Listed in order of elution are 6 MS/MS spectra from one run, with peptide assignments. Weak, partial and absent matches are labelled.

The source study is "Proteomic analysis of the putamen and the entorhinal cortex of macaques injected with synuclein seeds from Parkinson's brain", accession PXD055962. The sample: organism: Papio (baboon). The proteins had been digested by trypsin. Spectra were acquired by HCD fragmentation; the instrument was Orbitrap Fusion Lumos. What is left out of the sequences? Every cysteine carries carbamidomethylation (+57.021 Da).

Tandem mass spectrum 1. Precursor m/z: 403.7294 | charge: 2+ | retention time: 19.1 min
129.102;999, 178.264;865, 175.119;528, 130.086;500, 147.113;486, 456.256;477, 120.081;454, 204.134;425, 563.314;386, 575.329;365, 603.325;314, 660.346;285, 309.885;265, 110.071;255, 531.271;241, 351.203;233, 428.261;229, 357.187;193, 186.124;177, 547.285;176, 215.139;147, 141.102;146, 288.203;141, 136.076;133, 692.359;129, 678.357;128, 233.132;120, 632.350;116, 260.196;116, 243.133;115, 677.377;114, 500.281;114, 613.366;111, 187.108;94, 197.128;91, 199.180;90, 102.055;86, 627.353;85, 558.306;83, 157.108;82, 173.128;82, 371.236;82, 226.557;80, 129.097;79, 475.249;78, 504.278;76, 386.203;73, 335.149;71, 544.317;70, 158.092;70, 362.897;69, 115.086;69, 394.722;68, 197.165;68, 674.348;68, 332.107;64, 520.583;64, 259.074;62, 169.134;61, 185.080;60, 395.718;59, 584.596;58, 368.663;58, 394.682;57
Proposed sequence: REAVFGK
Estimated confidence: tentative, 50%
Matched peaks:
ion	m/z
imm. E	102.055
imm. F	120.081
y(1)-H2O	129.102
y(1)-NH3	130.086
y(1)	147.113
y(2)-H2O	186.124
y(2)-NH3	187.108
y(2)	204.134
y(3)	351.203
b(3)	357.187
prec-H2O(2+)	394.722
a(4)	428.261
b(4)	456.256
y(5)-NH3	504.278
a(5)	575.329
b(5)	603.325
a(6)	632.350
b(6)	660.346

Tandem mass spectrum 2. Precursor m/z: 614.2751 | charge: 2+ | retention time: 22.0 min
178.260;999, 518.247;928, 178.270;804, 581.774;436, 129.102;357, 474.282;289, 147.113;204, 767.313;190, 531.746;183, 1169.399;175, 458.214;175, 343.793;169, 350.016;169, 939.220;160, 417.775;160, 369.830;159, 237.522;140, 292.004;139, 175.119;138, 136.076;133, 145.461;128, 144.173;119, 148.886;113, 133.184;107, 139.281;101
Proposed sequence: no reliable match

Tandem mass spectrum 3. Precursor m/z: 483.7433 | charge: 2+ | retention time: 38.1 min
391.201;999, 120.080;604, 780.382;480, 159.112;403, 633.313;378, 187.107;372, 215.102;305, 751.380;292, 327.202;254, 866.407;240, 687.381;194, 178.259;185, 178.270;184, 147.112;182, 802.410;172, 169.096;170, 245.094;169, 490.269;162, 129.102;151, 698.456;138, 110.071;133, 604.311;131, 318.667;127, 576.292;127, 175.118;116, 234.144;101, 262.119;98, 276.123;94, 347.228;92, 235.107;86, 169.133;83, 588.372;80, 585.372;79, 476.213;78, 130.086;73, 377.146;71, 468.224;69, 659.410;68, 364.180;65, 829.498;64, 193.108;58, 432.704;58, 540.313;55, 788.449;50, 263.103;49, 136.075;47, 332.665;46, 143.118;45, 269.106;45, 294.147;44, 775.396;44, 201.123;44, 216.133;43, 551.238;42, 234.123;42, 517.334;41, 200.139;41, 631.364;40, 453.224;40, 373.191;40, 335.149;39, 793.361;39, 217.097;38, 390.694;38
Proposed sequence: VDFNVPM[Oxidation]K at M+1
Estimated confidence: good, 90%
Matched peaks:
ion	m/z
imm. F	120.080
y(1)-H2O	129.102
y(1)-NH3	130.086
y(1)	147.112
a(2)	187.107
b(2)	215.102
y(2)	294.147
y(3)-CH4SO	327.202
y(3)-H2O	373.191
internal DFN	377.146
y(3)	391.201
b(4)	476.213
y(4)	490.269
y(5)-CH4SO	540.313
y(5)	604.311
y(6)-CH4SO	687.381
y(6)	751.380
y(7)-CH4SO	802.410
y(7)	866.407

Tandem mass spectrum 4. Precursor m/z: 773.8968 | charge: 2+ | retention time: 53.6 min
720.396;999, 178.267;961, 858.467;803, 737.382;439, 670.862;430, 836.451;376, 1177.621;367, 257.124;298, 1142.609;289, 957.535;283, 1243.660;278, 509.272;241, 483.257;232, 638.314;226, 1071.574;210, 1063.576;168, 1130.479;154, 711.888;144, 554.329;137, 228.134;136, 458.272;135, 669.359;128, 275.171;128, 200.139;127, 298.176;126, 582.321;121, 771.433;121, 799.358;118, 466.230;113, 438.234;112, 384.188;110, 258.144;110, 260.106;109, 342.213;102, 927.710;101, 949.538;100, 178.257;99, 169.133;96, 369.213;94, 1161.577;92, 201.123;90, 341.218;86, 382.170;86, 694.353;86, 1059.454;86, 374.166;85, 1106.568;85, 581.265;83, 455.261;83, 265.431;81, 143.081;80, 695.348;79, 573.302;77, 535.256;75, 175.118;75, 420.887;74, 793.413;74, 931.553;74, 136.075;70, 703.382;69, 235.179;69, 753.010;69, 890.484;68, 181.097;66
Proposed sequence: unidentified

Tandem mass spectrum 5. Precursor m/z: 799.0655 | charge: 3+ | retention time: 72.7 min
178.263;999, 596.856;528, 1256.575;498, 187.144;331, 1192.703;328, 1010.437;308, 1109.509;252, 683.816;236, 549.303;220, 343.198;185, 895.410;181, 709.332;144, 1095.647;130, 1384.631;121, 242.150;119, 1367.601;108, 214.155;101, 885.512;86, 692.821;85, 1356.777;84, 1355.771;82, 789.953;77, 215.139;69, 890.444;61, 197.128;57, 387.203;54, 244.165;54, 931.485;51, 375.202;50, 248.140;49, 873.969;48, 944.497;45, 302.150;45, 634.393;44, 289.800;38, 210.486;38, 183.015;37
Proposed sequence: no reliable match
Several fragments fit a peptide of similar m/z: TIQFVDWCPTGFK, charge 2, m/z 799.89; its peaks: b(2) 215.139, b(3) 343.198, y(5) 549.303, y(6) 709.332, b(7) 890.444, y(7) 895.410, y(8) 1010.437, y(9) 1109.509, y(10) 1256.575, y(11) 1384.631

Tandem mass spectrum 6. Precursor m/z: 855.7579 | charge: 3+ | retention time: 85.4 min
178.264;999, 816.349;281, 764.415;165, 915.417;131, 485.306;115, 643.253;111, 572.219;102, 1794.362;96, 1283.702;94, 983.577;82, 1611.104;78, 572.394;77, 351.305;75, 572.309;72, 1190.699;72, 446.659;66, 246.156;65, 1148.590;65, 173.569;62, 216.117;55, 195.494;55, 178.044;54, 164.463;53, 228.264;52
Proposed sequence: VLPAQATEYAFAFIQVPQDDDAR
Estimated confidence: tentative, 60%
Matched peaks:
ion	m/z
y(2)	246.156
y(7)	816.349
y(8)	915.417